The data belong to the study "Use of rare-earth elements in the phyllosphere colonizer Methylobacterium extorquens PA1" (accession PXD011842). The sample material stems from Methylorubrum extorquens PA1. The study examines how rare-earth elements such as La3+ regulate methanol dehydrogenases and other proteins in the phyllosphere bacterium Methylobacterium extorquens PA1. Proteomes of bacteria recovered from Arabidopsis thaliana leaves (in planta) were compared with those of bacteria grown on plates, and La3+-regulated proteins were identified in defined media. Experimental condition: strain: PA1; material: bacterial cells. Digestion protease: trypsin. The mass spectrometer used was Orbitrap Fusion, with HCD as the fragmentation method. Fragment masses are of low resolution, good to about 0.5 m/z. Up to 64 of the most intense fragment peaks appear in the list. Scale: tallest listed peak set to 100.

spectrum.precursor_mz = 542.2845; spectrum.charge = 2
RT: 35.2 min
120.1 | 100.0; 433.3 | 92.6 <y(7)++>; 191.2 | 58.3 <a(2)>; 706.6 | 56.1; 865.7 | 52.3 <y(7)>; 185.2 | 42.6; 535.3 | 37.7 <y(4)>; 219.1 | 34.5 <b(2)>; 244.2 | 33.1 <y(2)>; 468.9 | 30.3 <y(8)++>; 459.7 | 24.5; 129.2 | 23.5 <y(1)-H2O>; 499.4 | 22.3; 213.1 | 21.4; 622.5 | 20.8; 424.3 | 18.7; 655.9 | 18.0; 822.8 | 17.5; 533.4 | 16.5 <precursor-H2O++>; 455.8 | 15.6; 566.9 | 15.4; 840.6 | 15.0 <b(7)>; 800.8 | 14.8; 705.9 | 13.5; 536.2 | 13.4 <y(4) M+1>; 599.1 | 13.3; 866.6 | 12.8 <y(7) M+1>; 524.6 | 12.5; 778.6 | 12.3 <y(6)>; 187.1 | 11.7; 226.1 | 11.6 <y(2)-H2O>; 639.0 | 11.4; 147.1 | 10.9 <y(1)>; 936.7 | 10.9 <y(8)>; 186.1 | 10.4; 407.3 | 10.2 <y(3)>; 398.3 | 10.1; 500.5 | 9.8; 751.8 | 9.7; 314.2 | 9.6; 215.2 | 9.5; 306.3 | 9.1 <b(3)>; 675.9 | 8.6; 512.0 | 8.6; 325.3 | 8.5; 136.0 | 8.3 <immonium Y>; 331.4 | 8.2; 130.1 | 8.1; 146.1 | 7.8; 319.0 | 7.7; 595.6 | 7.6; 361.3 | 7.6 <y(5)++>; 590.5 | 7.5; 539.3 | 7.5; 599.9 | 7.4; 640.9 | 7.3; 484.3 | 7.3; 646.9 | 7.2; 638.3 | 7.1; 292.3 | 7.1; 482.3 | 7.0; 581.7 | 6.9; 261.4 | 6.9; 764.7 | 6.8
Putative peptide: FASGWKYPK (prob. 0.99)
Modifications: none; Intensity explained: 43%; Bond coverage: 8 of 8; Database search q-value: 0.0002; Taxon: Methylorubrum extorquens